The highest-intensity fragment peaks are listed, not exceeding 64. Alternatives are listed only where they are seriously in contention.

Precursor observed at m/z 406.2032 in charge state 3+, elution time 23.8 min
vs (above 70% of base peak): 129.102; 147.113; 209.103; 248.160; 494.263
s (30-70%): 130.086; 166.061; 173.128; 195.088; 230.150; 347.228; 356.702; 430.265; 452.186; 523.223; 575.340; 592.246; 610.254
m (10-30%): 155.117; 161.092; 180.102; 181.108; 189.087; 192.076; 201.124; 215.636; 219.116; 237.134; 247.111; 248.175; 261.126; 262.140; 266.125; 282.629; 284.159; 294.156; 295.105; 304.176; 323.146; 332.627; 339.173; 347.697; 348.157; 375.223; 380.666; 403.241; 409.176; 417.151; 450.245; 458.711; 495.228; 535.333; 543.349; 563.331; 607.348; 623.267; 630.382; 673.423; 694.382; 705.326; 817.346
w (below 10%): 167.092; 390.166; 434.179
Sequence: AHGGEASIM[Oxidation]VTK
Est. probability: 99%
Modified residues: oxidation on M9
Elemental formula: C50H85N15O18S
Calculated mass: 1215.5918 Da
Matched intensity: 68%
Backbone bonds with an ion: 10 of 11
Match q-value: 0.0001
Organism: Marchantia polymorpha
Precursor neutral mass: 1215.588 Da
Residues the ladder does not order: A1-H2
Identified fragments:
y1-18: 129.102
y1-17: 130.086
y1: 147.113
int(HG-28): 167.092
int(SI-28): 173.128
a2: 181.108
int(HG): 195.088
int(SI): 201.124
b2: 209.103
int(M[Oxidation]V-28): 219.116
y2-18: 230.150
int(M[Oxidation]V): 247.111
y2: 248.160
int(IM[Oxidation]): 261.126
b3: 266.125
y5^2: 304.176
b4: 323.146
y3: 347.228
y6^2: 347.697
int(SIM[Oxidation]): 348.157
y4-64: 430.265
b5-18: 434.179
b5: 452.186
y4: 494.263
a6: 495.228
b6: 523.223
y5-64: 543.349
b7-18: 592.246
y5: 607.348
b7: 610.254
y6-64: 630.382
y6: 694.382
b8-18: 705.326

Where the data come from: Source organism: Marchantia polymorpha. Protease: trypsin. MS instrument: Orbitrap Exploris 480 | fragmentation: HCD.